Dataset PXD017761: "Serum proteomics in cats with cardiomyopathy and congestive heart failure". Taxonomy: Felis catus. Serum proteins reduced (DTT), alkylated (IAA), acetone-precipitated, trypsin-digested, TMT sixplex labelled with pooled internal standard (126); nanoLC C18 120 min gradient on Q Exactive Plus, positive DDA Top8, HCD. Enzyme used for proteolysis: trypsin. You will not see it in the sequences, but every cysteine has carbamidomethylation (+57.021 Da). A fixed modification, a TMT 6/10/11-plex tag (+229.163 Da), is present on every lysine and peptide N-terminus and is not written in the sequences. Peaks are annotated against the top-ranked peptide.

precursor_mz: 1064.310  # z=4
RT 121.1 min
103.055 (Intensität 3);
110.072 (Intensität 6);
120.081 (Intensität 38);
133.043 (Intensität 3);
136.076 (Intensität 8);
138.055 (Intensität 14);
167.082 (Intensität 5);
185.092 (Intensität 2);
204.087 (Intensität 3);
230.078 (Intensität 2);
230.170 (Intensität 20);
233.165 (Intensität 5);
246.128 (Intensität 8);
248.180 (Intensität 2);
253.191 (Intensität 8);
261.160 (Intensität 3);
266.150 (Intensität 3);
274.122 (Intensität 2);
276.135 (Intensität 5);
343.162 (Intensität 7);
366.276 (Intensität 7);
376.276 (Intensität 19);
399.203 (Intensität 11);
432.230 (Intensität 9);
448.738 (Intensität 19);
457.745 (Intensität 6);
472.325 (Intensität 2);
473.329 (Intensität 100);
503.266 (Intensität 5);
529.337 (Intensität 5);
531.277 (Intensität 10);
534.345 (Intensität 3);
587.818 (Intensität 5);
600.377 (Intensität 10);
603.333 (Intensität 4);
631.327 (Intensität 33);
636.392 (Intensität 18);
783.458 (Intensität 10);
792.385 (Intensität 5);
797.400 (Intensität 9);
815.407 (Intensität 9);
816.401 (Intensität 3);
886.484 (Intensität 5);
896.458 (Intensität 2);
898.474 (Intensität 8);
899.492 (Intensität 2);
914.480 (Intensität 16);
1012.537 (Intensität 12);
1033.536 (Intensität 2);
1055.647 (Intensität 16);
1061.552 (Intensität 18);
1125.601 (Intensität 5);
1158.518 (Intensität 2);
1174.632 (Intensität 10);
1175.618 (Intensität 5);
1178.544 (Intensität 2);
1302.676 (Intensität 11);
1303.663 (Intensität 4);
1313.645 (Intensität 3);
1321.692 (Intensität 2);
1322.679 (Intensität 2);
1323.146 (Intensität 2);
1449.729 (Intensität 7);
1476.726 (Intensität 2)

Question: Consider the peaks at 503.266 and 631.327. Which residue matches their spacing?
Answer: Between the peaks lies a gap of 128.061, matching glutamine (Q), for which the residue mass is 128.059.

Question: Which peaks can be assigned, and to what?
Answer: [(376.276, "y1"), (473.329, "y2"), (636.392, "y3"), (783.458, "y4"), (898.474, "y5"), (1012.537, "y6"), (1125.601, "y7"), (432.230, "b2"), (503.266, "b3"), (631.327, "b4"), (815.407, "b6"), (914.480, "b7"), (1061.552, "b8"), (1174.632, "b9"), (1321.692, "b10"), (1322.679, "b23^2+"), (1302.676, "y21-17^2+"), (797.400, "b6-18"), (896.458, "b7-18"), (1313.645, "b23-18^2+"), (603.333, "a4"), (886.484, "a7"), (167.082, "internal PS-18"), (185.092, "internal PS"), (230.078, "internal ND"), (233.165, "internal FL-28"), (246.128, "internal CI-28"), (261.160, "internal FL"), (274.122, "internal CI"), (276.135, "internal FQ"), (343.162, "internal LND"), (110.072, "imm(H)"), (120.081, "imm(F)"), (133.043, "imm(C(cam))"), (136.076, "imm(Y)"), (230.170, "tag ion")]

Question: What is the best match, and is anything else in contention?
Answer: SDAQPSVFLFQPSLDELHTGSASIVCILNDFYPK (high)

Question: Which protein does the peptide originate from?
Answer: Ig kappa chain (A0A291NH05), residues 134 to 167; number of other genes with the same peptide: 36.

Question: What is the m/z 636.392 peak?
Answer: Peak at m/z 636.392, assigned y3: the last 3 residues (YPK), charge 1+.

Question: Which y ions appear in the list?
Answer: y1, y2, y3, y4, y5, y6 and y7.

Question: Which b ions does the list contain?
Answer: b2, b3, b4, b6, b7, b8, b9, b10 and b23.